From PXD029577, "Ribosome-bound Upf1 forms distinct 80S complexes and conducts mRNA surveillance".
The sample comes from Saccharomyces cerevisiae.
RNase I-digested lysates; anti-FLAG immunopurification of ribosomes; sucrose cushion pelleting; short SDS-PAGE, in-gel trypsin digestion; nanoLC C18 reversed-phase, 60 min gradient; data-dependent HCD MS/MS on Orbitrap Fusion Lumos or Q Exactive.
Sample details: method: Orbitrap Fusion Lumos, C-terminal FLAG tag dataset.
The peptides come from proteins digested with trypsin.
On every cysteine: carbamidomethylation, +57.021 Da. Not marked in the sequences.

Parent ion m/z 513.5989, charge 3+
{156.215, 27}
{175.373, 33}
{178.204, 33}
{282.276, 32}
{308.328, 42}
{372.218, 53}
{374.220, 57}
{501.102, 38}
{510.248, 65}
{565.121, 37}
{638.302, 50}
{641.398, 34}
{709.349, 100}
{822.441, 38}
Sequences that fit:
1) TTICQLLAQFMGR [90%]
Modifications: only the fixed ones
Molecular formula: C66H111N19O19S2
Calculated monoisotopic mass: 1537.7745 Da
Explained intensity: 40%
Backbone bonds with an ion: 4 of 12
Order not shown by the fragments: T1-L6, F10-R13
Assignments: 709.35 = y6, 510.25 = y4, 638.30 = y5, 822.44 = y7